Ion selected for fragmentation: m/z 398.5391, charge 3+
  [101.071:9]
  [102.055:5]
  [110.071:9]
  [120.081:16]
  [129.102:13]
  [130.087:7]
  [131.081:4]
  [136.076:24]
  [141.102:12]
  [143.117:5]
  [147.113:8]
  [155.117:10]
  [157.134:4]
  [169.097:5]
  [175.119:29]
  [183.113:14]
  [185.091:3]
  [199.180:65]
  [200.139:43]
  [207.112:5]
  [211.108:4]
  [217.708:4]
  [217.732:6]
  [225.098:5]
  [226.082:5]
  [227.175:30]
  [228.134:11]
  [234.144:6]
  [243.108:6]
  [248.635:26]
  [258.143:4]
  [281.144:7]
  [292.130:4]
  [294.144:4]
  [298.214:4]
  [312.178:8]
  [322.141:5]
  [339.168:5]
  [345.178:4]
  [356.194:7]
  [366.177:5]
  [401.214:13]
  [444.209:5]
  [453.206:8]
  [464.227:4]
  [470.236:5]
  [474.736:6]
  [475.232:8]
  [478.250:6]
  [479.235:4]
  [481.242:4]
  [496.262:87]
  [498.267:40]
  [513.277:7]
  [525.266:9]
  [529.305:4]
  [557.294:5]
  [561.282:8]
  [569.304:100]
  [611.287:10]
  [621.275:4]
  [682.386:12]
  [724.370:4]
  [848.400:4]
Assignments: {"y4": 496.26, "a2": 200.14, "y1": 175.12, "y4++": 248.64, "b2": 228.13, "y5": 611.29, "imm Q": 101.07, "imm H": 110.07, "y2": 312.18, "y8-NH3++": 475.23, "b4-NH3": 453.21, "b3": 356.19, "y8-H2O++": 474.74, "y4-H2O": 478.25, "b3-NH3": 339.17, "b4": 470.24, "b2-NH3": 211.11, "y6": 724.37, "y4-NH3": 479.24}
First choice: NLQNLDPSHR
Match confidence: 99%
PTMs: none | Molecular formula: C49H80N18O17 | Monoisotopic mass: 1192.5949 Da | Mass error: +0.5 ppm | Explained intensity: 36% | Protein match: Cholecystokinin (CCK, P06307) | Taxon: Homo sapiens | Residues whose order the peaks leave open: N1-L2, P7-S8

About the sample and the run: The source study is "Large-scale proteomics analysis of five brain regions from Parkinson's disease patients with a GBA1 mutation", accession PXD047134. The origin of the sample is Homo sapiens. Sample details: material: brain tissue; clinical group: idiopathic Parkinson's disease. The protease used was trypsin. The fragmentation method was HCD, and the measurements were made on Q Exactive HF.